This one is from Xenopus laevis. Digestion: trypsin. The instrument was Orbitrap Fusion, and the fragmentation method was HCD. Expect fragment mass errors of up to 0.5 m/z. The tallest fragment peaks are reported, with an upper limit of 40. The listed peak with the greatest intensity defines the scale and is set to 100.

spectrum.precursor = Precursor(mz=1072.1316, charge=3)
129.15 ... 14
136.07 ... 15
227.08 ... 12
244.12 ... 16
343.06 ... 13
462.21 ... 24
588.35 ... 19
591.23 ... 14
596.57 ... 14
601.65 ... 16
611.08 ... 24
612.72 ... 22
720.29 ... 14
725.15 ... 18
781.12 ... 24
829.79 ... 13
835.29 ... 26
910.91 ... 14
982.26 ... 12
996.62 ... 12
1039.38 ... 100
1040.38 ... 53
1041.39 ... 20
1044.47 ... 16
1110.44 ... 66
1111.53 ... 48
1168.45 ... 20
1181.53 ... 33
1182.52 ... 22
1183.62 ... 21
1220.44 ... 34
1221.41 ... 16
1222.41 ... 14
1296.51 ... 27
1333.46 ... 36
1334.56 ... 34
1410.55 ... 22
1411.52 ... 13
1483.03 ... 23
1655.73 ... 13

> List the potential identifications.
TGDQEERQEFINLDENDAAGFDEEWTR
Certainty: 0.99

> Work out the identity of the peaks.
[(462.21, "y3"), (591.23, "y4"), (720.29, "y5"), (835.29, "y6"), (982.26, "y7"), (1039.38, "y8"), (1110.44, "y9"), (1181.53, "y10"), (1296.51, "y11"), (1410.55, "y12"), (1220.44, "b10"), (611.08, "b10(2+)"), (1333.46, "b11"), (781.12, "b13(2+)"), (829.79, "b14-NH3(2+) or b14-H2O(2+)"), (1040.38, "y8 13C"), (1111.53, "y9 13C"), (1182.52, "y10 13C"), (1221.41, "b10 13C"), (1334.56, "b11 13C"), (1411.52, "y12 13C")]

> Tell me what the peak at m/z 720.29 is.
That peak, m/z 720.29, is y5: the last 5 residues (EEWTR), charge 1+.

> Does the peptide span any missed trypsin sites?
1, located after R7.

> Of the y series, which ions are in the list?
y3, y4, y5, y6, y7, y8, y9, y10, y11 and y12.